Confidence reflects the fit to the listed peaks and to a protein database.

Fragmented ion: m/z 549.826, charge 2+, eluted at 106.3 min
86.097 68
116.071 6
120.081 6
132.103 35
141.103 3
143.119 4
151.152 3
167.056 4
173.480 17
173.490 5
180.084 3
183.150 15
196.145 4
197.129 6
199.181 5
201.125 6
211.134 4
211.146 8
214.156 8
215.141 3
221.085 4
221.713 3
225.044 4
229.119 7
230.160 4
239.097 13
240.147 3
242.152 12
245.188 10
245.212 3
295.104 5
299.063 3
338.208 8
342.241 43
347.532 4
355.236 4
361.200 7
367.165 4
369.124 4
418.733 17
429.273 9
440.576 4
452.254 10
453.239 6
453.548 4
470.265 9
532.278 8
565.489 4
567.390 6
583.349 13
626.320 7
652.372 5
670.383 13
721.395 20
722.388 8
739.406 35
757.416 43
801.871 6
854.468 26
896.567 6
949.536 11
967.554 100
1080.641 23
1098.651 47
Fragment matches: y1 +I 132.103, y2 +L 245.188, y3 +P 342.241, y4 +S 429.273, b2 +QL 242.152, b3 +I 355.236, b4 +D 470.265, b5 +L 583.349, b6 +S 670.383, b7 +S 757.416, b8 +P 854.468, b9 +L 967.554, b3-NH3 338.208, b4-H2O 452.254, b4-NH3 453.239, b6-H2O 652.372, b7-H2O 739.406, b9-H2O 949.536, a2 214.156, parent 1098.651, int(PL-CO) 183.150, int(LS) 201.125, int(PL) 211.146, int(ID) 229.119, L/I immonium 86.097
Peptide matches: {"QLIDLSSPLI": 0.99}
Formula: C50H87N11O16
Calculated monoisotopic mass: 1097.6332 Da
Share of listed intensity explained: 69%
Backbone bonds with an ion: 8 of 9
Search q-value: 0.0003
From protein: G2 and S phase-expressed protein 1 (GTSE1, Q9NYZ3)
Residues: 712-721
Species: Homo sapiens
Order taken from the database: Q1-L2

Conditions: The biological source of the sample is Homo sapiens. Sample conditions: run type: fraction series; strain: SK-N-MC expressing HLA-A*02:01; material: cells; health: Ewing sarcoma; treatment: untreated; extract: HLA class I peptides (bb7.2 immunoprecipitation); fraction: 6. The peptides went into the measurement without being digested by a protease. The instrument was Orbitrap Fusion.